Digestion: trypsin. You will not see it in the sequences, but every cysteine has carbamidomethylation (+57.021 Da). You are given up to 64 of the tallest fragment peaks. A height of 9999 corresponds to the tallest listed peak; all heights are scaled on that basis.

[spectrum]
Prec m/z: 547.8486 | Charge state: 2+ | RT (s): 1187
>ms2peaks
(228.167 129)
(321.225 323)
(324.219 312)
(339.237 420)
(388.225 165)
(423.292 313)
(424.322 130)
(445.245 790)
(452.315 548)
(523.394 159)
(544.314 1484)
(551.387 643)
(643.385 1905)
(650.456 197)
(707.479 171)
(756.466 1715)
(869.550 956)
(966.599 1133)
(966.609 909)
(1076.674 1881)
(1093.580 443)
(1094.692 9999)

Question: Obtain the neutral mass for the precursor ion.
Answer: The value is 1093.683 Da, the product of (m/z − 1.00728) and 2.

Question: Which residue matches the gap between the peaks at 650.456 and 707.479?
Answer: The gap equals 57.023 and corresponds to glycine (G), which has a residue mass of 57.021.

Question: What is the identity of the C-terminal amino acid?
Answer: R (arginine).

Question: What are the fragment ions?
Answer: 321.225 = b3-H2O, 339.237 = b3, 388.225 = y4, 423.292 = PLIV internal, 424.322 = a4, 445.245 = y5, 452.315 = b4, 523.394 = a5, 544.314 = y6, 551.387 = b5, 643.385 = y7, 650.456 = b6, 707.479 = b7, 756.466 = y8, 869.550 = y9, 966.609 = y10, 1094.692 = prec

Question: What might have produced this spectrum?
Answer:
1. KPLIVVGGGVR - 99%

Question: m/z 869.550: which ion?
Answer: For m/z 869.550, the assignment is y9: the last 9 residues (LIVVGGGVR), charge 1+.

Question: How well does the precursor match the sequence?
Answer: Referenced to the computed m/z of 547.8559, the error is -13.2 ppm.

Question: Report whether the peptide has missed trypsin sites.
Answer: Missed cleavages: none.